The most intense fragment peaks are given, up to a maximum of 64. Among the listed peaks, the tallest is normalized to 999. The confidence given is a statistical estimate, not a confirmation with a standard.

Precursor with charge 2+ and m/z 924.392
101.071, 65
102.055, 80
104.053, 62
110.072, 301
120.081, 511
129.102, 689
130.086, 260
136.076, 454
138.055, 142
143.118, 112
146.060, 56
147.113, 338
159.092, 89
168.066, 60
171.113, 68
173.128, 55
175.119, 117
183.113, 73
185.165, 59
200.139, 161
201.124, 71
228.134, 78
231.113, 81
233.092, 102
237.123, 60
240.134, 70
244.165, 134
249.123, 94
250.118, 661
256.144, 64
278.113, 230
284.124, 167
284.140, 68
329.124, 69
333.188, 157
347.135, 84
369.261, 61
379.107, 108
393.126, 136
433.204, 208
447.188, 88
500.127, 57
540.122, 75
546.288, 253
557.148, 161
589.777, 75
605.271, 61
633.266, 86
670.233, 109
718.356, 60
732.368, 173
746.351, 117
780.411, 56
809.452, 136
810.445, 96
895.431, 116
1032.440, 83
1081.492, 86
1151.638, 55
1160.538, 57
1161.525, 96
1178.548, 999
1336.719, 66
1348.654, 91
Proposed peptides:
* NYC(+119.00)GLPGEYWLGNDK 90%
Modified residues: cysteinylation on C3
Chemical formula: C81H114N20O26S2
Calculated mass: 1846.7655 Da
Share of listed intensity explained: 63%
Taxon: Homo sapiens
Residues whose order the peaks leave open: N1-Y2, G7-E8, G12-D14
Identified fragments:
- 102.055: imm E
- 129.102: y(1)-H2O
- 130.086: y(1)-NH3
- 136.076: imm Y
- 143.118: int. GL-CO
- 147.113: y(1)
- 159.092: imm W
- 171.113: int. GL
- 250.118: a(2)
- 278.113: b(2)
- 284.124: int. PGE
- 393.126: int. C(+119.00)GL
- 433.204: y(4)
- 447.188: int. PGEY
- 500.127: b(3)
- 540.122: b(4)-NH3
- 546.288: y(5)
- 557.148: b(4)
- 589.777: y(10)²⁺
- 633.266: int. PGEYW
- 670.233: b(5)
- 732.368: y(6)
- 746.351: int. PGEYWL
- 895.431: y(7)
- 1081.492: y(9)
- 1160.538: y(10)-H2O
- 1161.525: y(10)-NH3
- 1178.548: y(10)
- 1348.654: y(12)

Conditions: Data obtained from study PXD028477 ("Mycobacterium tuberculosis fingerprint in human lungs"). Species in the dataset: Homo sapiens and Mycobacterium tuberculosis H37Rv. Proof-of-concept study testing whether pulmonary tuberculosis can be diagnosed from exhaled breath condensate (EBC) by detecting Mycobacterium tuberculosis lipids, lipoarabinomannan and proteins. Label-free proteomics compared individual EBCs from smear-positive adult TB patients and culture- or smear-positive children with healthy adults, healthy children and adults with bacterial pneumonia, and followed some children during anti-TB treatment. The sample: material: exhaled breath condensate; extract: total protein, trypsin digest. Digestion protease: trypsin. Data acquired on Q Exactive HF-X.